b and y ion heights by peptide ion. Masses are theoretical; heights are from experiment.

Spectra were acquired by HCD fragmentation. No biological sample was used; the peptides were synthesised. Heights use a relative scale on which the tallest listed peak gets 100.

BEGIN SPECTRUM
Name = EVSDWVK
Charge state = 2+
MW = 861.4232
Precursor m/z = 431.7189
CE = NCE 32
m/z,Height,annotation
147.113,38,y1
229.118,3,b2
246.181,31,y2
317.663,4,y5++
432.261,40,y3
547.287,22,y4
634.320,100,y5
733.388,3,y6
END SPECTRUM

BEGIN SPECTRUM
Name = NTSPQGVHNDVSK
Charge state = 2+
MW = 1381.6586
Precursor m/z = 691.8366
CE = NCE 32
m/z,Height,annotation
147.113,12,y1
216.098,79,b2
234.145,29,y2
303.130,6,b3
333.213,15,y3
350.175,1,y6++
428.220,2,y8++
448.240,5,y4
468.220,1,b9++
492.249,5,y9++
528.241,1,b5
540.775,100,y10++
562.283,16,y5
584.291,42,y11++
585.263,2,b6
634.815,6,y12++
684.331,2,b7
699.342,38,y6
798.410,7,y7
821.390,4,b8
855.432,38,y8
935.433,5,b9
983.490,7,y9
1050.460,5,b10
1080.543,89,y10
1149.528,7,b11
1167.575,19,y11
1236.560,2,b12
END SPECTRUM

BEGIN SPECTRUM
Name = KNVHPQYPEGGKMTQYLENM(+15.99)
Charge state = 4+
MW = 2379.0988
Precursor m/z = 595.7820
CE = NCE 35
m/z,Height,annotation
166.053,100,y1
280.096,14,y2
288.666,2,b5++
342.214,4,b3
352.696,20,b6++
434.227,19,b7++
479.272,41,b4
482.754,6,b8++
522.223,17,y4
547.275,6,b9++
565.947,2,b15+++
575.786,2,b10++
604.296,6,b11++
620.302,6,b16+++
704.384,10,b6
733.864,3,b13++
751.342,5,y19+++
848.417,6,b15++
867.447,15,b7
929.949,5,b16++
986.491,2,b17++
1093.542,2,b9
END SPECTRUM

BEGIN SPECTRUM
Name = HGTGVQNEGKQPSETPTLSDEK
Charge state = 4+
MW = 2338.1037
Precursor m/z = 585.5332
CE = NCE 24
m/z,Height,annotation
276.155,14,y2
290.646,14,b6++
353.157,13,b4
395.203,92,y7++
412.188,16,b8++
445.727,15,y8++
452.225,49,b5
517.578,16,b15+++
568.776,26,b11++
580.284,42,b6
591.298,14,y5
660.818,13,b13++
692.346,11,y6
694.327,11,b7
725.339,66,b14++
758.878,32,y14++
775.863,52,b15++
789.399,100,y7
823.399,10,y15++
880.421,27,y16++
890.447,12,y8
1019.489,12,y9
END SPECTRUM

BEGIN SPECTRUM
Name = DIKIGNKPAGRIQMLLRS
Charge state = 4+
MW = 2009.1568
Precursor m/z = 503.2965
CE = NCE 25
m/z,Height,annotation
106.050,7,y1
229.118,9,b2
357.213,1,b3
385.232,4,b7++
414.576,59,y11+++
433.758,1,b8++
457.275,5,y12+++
470.297,6,b4
495.289,3,y13+++
514.296,17,y14+++
527.319,1,b5
537.316,4,y9++
551.991,37,y15+++
572.835,12,y10++
594.689,54,y16+++
621.361,100,y11++
641.362,5,b6
769.457,9,b7
END SPECTRUM

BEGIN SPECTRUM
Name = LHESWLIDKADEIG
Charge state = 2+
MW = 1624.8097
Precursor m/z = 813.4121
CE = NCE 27
m/z,Height,annotation
189.123,12,y2
251.150,100,b2
380.193,35,b3
467.225,12,b4
653.304,17,b5
654.833,21,b11++
719.354,70,b12++
747.352,21,y7
756.870,40,y13++
766.388,39,b6
775.896,51,b13++
860.436,12,y8
879.472,27,b7
973.520,11,y9
994.499,15,b8
1159.599,12,y10
1246.631,16,y11
1308.658,9,b11
1375.674,23,y12
1437.701,11,b12
END SPECTRUM

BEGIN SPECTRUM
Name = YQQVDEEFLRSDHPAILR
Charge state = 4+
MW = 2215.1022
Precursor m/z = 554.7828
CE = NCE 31
m/z,Height,annotation
175.119,23,y1
285.192,84,y5++
288.203,4,y2
292.129,45,b2
353.722,9,y6++
401.287,21,y3
420.188,9,b3
442.254,3,y11+++
472.324,22,y4
485.269,4,y12+++
528.283,17,y13+++
532.802,8,y9++
566.625,43,y14+++
569.377,66,y5
589.344,9,y10++
599.648,28,y15+++
642.334,4,y16+++
662.878,23,y11++
706.436,26,y6
727.399,29,y12++
791.920,23,y13++
849.434,100,y14++
898.968,17,y15++
END SPECTRUM

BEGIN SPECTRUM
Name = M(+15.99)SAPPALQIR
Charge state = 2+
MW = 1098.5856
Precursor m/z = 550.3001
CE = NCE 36
m/z,Height,annotation
175.119,7,y1
235.075,46,b2
288.203,3,y2
306.112,21,b3
349.221,14,y6++
397.748,29,y7++
416.262,4,y3
529.346,5,y4
600.383,7,y5
697.436,38,y6
794.488,100,y7
865.525,11,y8
952.557,6,y9
END SPECTRUM

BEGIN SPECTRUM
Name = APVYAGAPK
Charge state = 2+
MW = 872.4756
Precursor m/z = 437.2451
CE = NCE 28
m/z,Height,annotation
147.113,33,y1
169.097,21,b2
244.166,23,y2
268.166,7,b3
315.203,6,y3
372.224,7,y4
401.727,100,y8++
431.229,14,b4
443.261,13,y5
606.325,52,y6
705.393,40,y7
802.446,10,y8
END SPECTRUM

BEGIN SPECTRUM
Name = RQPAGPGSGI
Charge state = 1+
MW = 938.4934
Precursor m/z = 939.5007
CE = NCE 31
m/z,Height,annotation
285.167,86,b2
430.230,41,y5
453.257,29,b4
487.251,50,y6
655.341,100,y8
751.385,21,b8
783.400,23,y9
END SPECTRUM

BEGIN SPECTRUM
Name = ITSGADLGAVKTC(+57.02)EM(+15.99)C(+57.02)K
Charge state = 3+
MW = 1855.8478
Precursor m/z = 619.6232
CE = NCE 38
m/z,Height,annotation
147.113,76,y1
215.139,100,b2
307.143,92,y2
454.179,45,y3
486.701,22,y7++
536.235,18,y8++
545.257,10,b6
583.221,23,y4
600.265,44,y10++
656.807,26,y11++
714.320,21,y12++
743.252,48,y5
778.349,18,y14++
821.865,22,y15++
844.300,97,y6
972.395,97,y7
1071.463,47,y8
1142.500,30,y9
1199.522,87,y10
1312.606,11,y11
END SPECTRUM

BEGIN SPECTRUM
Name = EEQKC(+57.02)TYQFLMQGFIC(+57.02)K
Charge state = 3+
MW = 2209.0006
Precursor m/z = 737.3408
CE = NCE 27
m/z,Height,annotation
147.113,12,y1
259.092,6,b2
307.143,29,y2
376.692,5,y6++
387.151,5,b3
420.228,16,y3
442.212,12,y7++
498.754,4,y8++
534.227,21,b8++
567.296,12,y4
572.288,5,y9++
607.761,36,b9++
624.317,57,y5
636.317,1,y10++
664.303,15,b10++
752.376,55,y6
776.324,9,b6
822.363,7,b13++
883.416,100,y7
912.436,2,y14++
939.388,12,b7
976.465,4,y15++
996.501,40,y8
1067.446,17,b8
1143.569,31,y9
1214.515,10,b9
1271.628,5,y10
1327.599,7,b10
END SPECTRUM

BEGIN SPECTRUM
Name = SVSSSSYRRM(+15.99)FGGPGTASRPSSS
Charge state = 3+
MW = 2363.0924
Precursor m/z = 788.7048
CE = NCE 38
m/z,Height,annotation
106.050,11,y1
187.108,100,b2
193.082,20,y2
274.140,34,b3
377.167,53,y4
473.733,7,y10++
502.244,6,y11++
505.754,25,b9++
533.268,15,y5
620.300,23,y6
691.337,37,y7
792.385,14,y8
849.406,27,y9
946.459,26,y10
1003.480,20,y11
1060.502,20,y12
1207.570,19,y13
END SPECTRUM

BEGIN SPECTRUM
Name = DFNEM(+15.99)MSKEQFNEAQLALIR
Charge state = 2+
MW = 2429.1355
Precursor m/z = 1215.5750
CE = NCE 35
m/z,Height,annotation
175.119,100,y1
263.103,49,b2
288.203,28,y2
377.146,44,b3
401.287,33,y3
472.324,46,y4
506.188,52,b4
585.408,30,y5
653.224,12,b5
702.284,3,b11++
713.467,22,y6
780.431,6,y13++
784.504,53,y7
913.547,22,y8
1027.589,33,y9
1174.658,31,y10
END SPECTRUM